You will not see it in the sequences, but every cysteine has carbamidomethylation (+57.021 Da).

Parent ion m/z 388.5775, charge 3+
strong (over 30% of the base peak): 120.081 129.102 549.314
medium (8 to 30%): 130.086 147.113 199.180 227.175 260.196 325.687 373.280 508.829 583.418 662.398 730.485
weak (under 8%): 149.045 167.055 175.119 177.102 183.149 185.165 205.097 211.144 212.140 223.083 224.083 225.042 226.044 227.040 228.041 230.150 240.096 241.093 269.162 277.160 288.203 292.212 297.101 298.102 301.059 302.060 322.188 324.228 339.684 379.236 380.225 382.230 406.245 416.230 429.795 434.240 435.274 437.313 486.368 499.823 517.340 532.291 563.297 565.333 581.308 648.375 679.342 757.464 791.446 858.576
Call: FGTKFPLLIK, probability 99%
Theoretical neutral mass: 1162.7114 Da; Intensity explained: 68%; Observed mass: 1162.711 Da; Order taken from the database: none
Interpreted peaks: imm(F) = 120.081 | y1-H2O = 129.102 | int. LL-CO = 199.180 | y1 = 147.113 | y5 = 583.418 | y6 = 730.485 | y1-NH3 = 130.086 | y9++ = 508.829 | y2 = 260.196 | y3 = 373.280 | int. LL = 227.175 | y5++ = 292.212 | int. PLL = 324.228 | b5 = 581.308 | b4 = 434.240 | y4 = 486.368 | b5-H2O = 563.297 | b4-H2O = 416.230 | y7++ = 429.795 | int. PL = 211.144 | a4 = 406.245 | b6++ = 339.684 | b2 = 205.097 | a2 = 177.102 | int. TK = 230.150 | y9-H2O++ = 499.823 | int. PL-CO = 183.149 | y7 = 858.576 | int. PLLI = 437.313 | int. TK-H2O = 212.140 | b7 = 791.446

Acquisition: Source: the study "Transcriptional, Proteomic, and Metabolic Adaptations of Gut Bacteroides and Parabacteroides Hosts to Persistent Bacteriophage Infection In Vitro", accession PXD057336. The sample was digested using trypsin. Instrument: Orbitrap Exploris 480, HCD.